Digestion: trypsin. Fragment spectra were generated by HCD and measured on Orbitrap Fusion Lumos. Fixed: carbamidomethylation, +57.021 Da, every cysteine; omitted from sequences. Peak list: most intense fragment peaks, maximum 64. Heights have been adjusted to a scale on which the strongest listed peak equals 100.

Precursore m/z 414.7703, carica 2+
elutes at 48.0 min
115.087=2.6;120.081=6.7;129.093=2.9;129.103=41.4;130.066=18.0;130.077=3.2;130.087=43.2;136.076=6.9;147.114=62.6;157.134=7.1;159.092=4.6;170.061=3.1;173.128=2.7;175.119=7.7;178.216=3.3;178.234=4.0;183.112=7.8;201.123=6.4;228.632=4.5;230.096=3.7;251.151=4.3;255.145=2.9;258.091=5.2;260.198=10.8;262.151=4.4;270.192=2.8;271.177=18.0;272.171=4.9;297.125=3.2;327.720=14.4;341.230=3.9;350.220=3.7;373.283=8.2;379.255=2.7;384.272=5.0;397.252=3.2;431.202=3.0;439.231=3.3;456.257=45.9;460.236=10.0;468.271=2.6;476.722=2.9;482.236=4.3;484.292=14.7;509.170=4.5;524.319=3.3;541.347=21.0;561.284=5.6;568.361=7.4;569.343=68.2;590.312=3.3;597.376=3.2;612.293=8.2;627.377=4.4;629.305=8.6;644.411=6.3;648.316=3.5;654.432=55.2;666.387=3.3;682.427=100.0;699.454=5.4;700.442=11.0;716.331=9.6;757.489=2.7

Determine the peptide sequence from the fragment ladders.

The neutral mass calculated from the precursor m/z 414.7703 and charge 2+ is 827.526 Da.

Series: y; read from: C-terminus; start: water plus a proton (19.018):
y1 147.114: +128.096 = K
y2 260.198: +113.084 = L/I
y3 373.283: +113.085 = L/I
y5 644.411: +271.128 = tentatively D + R, order unknown
y6 757.489: +113.078 = L/I
Final y -> MH+: 71.04 = A

b series (read from the N-terminus; start 1.007, a proton):
b(n) 341.230: +340.223 = an open gap
b(n) 456.257: +115.027 = D
b(n) 569.343: +113.086 = L/I
b(n) 682.427: +113.084 = L/I
From the last b ion to the whole peptide (MH+ - H2O): 128.10 = K

Between the cleavages of b 341.230 and y 644.411, by the precursor mass: 156.10 = R

matched_peptide = ALRDLLK; calculated_mass = 827.523 Da. The steps do not tell L from I, so the letters chosen there are not shown by the ladders.

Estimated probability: 0.98
Fragment assignments: 147.114 y1, 260.198 y2, 373.283 y3, 644.411 y5, 757.489 y6, 379.255 y6++, 341.230 b3, 456.257 b4, 228.632 b4++, 569.343 b5, 682.427 b6, 129.103 y1-H2O, 130.087 y1-NH3, 627.377 y5-NH3, 439.231 b4-NH3, 157.134 a2, 541.347 a5, 654.432 a6, 270.192 LR internal
Another precursor seems to contribute: VRVELSTGMPR (3+), giving 175.119 y1, 272.171 y2, 460.236 y4, 484.292 b4, 561.284 y5, 597.376 b5, 648.316 y6